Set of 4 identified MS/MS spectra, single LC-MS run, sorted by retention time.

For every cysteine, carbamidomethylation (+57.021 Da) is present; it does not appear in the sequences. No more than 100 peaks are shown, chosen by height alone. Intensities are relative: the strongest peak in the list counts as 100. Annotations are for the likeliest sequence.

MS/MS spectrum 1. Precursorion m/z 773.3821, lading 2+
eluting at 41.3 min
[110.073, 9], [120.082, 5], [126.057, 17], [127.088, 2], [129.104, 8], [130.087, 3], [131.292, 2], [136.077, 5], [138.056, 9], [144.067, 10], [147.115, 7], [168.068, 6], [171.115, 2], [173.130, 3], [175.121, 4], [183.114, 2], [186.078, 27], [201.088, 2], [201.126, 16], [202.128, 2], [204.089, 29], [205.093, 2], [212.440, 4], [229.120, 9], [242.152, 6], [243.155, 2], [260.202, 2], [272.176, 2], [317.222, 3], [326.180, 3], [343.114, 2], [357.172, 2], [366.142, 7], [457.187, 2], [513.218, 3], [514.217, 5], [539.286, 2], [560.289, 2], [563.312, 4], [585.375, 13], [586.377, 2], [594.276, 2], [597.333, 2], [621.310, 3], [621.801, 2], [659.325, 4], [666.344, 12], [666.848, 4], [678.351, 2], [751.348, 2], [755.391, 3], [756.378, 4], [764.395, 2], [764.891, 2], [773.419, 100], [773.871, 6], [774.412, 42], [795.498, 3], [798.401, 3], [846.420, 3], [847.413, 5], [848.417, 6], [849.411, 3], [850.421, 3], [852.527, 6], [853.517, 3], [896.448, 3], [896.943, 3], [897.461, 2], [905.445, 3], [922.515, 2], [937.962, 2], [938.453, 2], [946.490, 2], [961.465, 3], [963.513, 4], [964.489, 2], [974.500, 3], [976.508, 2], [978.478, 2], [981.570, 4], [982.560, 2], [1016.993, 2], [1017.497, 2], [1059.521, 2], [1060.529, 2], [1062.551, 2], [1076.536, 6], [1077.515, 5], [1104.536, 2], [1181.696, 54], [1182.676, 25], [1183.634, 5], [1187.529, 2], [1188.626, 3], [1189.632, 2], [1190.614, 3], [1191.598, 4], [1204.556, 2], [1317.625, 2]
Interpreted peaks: 110.073: H immonium, 120.082: F immonium, 129.104: y1-18, 130.087: y1-17, 136.077: Y immonium, 147.115: y1, 201.126: a2, 202.128: a2 M+1, 229.120: b2, 560.289: y4, 594.276: y9-17^2, 659.325: y10^2, 798.401: y6, 961.465: y7, 1187.529: y9-17, 1204.556: y9, 1317.625: y10
Rank 1: DILQDYTHEFHK
Confidence: very likely, 90%
Also possible: nothing close
Mods: none | Mass error: +15.3 ppm | Backbone bonds with an ion: 6 of 11 | Species: Homo sapiens

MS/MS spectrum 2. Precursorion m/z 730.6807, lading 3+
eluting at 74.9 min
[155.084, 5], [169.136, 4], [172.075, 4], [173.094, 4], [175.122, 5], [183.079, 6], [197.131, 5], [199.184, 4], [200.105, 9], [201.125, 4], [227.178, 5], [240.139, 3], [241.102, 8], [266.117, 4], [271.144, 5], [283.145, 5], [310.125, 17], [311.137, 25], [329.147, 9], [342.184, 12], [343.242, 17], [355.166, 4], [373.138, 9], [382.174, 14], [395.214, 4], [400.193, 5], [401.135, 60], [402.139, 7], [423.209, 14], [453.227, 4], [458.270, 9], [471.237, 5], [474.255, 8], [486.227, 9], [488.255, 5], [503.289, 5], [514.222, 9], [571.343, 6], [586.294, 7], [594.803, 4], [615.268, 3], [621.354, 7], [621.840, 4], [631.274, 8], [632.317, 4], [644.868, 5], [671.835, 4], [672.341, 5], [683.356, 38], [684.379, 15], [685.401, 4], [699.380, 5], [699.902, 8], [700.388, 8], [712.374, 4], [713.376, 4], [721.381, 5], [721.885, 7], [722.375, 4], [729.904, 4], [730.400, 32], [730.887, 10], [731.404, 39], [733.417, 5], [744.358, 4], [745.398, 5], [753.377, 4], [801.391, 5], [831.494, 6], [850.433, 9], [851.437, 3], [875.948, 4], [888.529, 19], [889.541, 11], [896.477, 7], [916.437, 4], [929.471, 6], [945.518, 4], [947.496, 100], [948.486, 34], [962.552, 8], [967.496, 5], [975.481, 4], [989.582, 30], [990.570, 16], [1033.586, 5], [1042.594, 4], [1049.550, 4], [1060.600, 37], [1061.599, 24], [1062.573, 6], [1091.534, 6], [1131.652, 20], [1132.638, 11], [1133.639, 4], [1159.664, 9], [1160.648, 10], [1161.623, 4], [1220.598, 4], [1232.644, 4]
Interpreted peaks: 175.122: y1, 342.184: y6^2, 471.237: y4-18, 586.294: y5, 683.356: y6, 896.477: y8, 967.496: y9, 1062.573: y10-18
Rank 1: EMSADVVCMSLANVPPGEQR
Confidence: very likely, 90%
Also possible: nothing close
Mods: only the fixed ones | Mass error: +13.1 ppm | Backbone bonds with an ion: 5 of 19 | Species: Homo sapiens

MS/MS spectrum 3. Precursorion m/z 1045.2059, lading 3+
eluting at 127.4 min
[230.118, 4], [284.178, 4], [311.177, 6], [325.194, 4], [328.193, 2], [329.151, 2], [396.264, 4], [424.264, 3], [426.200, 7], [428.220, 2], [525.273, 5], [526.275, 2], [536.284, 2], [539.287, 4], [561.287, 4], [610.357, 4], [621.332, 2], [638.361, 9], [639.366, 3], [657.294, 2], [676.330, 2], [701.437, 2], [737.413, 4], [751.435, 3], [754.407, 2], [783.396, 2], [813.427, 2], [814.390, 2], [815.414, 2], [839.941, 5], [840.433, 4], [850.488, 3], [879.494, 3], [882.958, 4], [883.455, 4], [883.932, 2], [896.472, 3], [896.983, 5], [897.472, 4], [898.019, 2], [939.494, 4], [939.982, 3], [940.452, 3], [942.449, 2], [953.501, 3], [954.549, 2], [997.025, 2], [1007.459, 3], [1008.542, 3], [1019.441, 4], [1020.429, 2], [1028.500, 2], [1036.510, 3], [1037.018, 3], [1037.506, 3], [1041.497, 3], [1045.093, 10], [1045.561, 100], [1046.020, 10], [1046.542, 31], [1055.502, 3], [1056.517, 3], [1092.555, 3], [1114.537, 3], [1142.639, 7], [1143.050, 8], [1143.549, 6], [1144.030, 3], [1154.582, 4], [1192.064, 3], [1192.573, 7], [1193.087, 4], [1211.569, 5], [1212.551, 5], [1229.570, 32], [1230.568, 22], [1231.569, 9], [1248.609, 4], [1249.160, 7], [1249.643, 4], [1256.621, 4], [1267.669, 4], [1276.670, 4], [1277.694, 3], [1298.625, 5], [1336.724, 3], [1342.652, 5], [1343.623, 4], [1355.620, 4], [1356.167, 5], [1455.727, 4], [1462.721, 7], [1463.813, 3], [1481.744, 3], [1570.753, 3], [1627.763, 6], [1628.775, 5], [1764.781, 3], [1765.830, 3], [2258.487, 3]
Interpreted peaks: 284.178: y2, 325.194: b3, 396.264: a4, 424.264: b4, 426.200: internal-PNVD, 525.273: internal-PNVDV, 526.275: internal-PNVDV M+1, 539.287: b5, 561.287: y4, 610.357: a6, 621.332: b6-17, 638.361: b6, 639.366: b6 M+1, 751.435: b7, 814.390: y14^2, 839.941: b16^2, 850.488: b8, 896.472: b17^2, 1019.441: y8, 1192.064: y21^2, 1192.573: y21^2 M+1, 1211.569: y10-18, 1212.551: y10-17, 1229.570: y10, 1230.568: y10 M+1, 1231.569: y10 M+2, 1248.609: y22^2, 1342.652: y11, 1455.727: y12, 1570.753: y13, 1627.763: y14, 1628.775: y14 M+1
Rank 1: IPNVDVLVGYADIHGDLLPINNDDNYHK
Confidence: very likely, 90%
Also possible: nothing close
Mods: none | Mass error: +14.1 ppm | Backbone bonds with an ion: 14 of 27 | Species: Homo sapiens

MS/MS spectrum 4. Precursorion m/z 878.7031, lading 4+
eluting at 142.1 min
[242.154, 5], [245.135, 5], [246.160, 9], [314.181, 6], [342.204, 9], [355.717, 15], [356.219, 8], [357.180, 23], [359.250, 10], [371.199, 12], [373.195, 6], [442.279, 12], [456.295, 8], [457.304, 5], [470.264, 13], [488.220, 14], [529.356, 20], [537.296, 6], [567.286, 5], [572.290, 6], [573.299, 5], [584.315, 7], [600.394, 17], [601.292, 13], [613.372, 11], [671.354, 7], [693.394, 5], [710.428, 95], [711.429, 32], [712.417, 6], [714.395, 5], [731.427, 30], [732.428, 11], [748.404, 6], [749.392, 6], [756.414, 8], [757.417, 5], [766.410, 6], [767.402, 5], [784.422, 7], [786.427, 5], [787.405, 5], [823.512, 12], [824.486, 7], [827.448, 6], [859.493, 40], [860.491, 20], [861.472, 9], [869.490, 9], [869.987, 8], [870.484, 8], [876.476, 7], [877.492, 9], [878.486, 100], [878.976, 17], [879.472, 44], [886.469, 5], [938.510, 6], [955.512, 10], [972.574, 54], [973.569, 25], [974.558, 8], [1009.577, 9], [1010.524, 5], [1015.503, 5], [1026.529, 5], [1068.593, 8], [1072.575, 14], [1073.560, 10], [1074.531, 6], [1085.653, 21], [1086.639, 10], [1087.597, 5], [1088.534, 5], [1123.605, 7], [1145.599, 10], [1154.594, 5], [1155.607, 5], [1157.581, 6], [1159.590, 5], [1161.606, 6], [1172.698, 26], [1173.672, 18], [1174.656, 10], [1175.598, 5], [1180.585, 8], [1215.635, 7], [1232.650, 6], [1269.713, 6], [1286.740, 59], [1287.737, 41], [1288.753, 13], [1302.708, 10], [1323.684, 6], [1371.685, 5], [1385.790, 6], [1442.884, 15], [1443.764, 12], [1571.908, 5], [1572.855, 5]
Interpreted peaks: 245.135: b2, 355.717: y6^2, 356.219: y6^2 M+1, 373.195: b4, 613.372: y5, 693.394: y6-17, 710.428: y6, 711.429: y6 M+1, 823.512: y7, 1009.577: y8, 1088.534: b21^2
Rank 1: MLGASVATGDVITFLDSHCEANVNWLPPLLDR
Confidence: very likely, 90%
Also possible: nothing close
Mods: only the fixed ones | Mass error: +15.9 ppm | Backbone bonds with an ion: 7 of 31 | Species: Homo sapiens
Likely interfering peptide: IAEGVNSLLQMAGLLAR (2+, m/z 878.51): 246.160: y2, 371.199: b4, 470.264: b5, 731.427: y7, 784.422: b8, 859.493: y8, 972.574: y9, 1085.653: y10, 1172.698: y11, 1286.740: y12

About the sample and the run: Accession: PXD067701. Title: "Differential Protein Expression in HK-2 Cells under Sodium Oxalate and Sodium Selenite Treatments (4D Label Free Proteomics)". The biological source of the sample is Homo sapiens. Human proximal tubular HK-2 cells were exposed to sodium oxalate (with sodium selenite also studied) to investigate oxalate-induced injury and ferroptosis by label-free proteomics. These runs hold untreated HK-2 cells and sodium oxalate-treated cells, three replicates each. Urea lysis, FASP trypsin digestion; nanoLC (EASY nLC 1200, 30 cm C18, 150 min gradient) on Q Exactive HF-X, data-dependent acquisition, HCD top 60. The sample: strain: HK-2; material: cells; treatment: sodium oxalate. Proteins were subjected to digestion with trypsin. Ion dissociation was performed by HCD.